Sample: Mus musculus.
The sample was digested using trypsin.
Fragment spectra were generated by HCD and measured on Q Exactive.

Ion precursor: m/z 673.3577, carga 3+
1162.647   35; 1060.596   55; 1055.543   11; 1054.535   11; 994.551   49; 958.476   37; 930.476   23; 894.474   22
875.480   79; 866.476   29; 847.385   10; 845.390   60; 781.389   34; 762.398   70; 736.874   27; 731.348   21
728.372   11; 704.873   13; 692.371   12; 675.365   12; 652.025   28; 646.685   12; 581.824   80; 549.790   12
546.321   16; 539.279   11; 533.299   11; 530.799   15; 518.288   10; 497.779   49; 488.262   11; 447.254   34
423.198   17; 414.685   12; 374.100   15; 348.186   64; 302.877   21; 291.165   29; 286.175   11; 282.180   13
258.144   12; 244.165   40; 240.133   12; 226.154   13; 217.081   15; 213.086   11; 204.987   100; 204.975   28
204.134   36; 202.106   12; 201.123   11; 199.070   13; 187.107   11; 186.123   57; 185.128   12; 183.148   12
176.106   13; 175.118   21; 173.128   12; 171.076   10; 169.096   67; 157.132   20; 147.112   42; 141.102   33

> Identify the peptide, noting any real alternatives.
- RLAM[+15.9949]ENNIK[+57.0215]LSEVVGSGK (good)

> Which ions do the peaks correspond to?
- y1, 147.11
- y2-H2O, 186.12
- y2-NH3, 187.11
- y2, 204.13
- y3, 291.17
- y4, 348.19
- b7-NH3++, 414.69
- b7++, 423.20
- y5, 447.25
- b4, 488.26
- y10++, 530.80
- y6, 546.32
- parent-CH4SO+++, 652.03
- y7, 675.37
- b6, 731.35
- b12++, 736.87
- y8, 762.40
- b7-CH4SO, 781.39
- b7, 845.39
- y9, 875.48
- b8-CH4SO, 894.47
- a8, 930.48
- b8, 958.48
- y10, 1060.60

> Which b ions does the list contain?
b4, b6, b7, b8 and b12.

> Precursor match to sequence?
Calculated m/z: 673.3615; error: -5.6 ppm.

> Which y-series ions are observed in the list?
y1, y2, y3, y4, y5, y6, y7, y8, y9 and y10.